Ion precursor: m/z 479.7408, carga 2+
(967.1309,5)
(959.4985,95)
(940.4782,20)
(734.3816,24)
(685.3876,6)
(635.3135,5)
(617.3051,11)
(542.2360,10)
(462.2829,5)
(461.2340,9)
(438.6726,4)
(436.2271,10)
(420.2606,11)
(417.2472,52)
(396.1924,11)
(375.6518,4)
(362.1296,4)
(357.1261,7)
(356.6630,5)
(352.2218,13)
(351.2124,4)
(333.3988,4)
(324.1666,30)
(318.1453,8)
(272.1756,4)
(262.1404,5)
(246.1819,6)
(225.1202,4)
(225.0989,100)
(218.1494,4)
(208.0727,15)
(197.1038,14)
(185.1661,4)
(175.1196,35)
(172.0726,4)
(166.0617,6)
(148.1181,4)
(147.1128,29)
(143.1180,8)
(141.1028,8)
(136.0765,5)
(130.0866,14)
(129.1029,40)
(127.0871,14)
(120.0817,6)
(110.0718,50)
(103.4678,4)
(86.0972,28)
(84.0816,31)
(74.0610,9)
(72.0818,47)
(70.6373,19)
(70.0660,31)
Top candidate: SHVW[+31.9898]GNVK, high
Modified residues: dioxidation on W4 | Bonds covered: 6 of 7 | Order taken from the database: G5-N6
Peak annotations:
| m/z | ion |
|---|---|
| 72.0818 | V immonium |
| 84.0816 | K-NH3 immonium |
| 110.0718 | H immonium |
| 129.1029 | y1-H2O |
| 130.0866 | y1-NH3 |
| 147.1128 | y1 |
| 148.1181 | y1 M+1 |
| 172.0726 | int. GN |
| 197.1038 | a2 |
| 225.0989 | b2 |
| 246.1819 | y2 |
| 318.1453 | int. VW[+31.9898] |
| 324.1666 | b3 |
| 417.2472 | y4 |
| 436.2271 | y7(2+) |
| 542.2360 | b4 |
| 635.3135 | y5 |
| 734.3816 | y6 |

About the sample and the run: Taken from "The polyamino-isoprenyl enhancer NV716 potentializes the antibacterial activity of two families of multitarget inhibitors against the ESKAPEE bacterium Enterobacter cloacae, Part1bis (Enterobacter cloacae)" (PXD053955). Source species: Enterobacter cloacae. Recorded for this sample: strain: ATCC 23355; material: cell lysate; extract: streptavidin enrichment of click-labelled proteins. Protease used: trypsin. The mass spectrometer used for acquisition was Q Exactive Plus. Charge deconvolution was applied to those fragments whose charge was readable.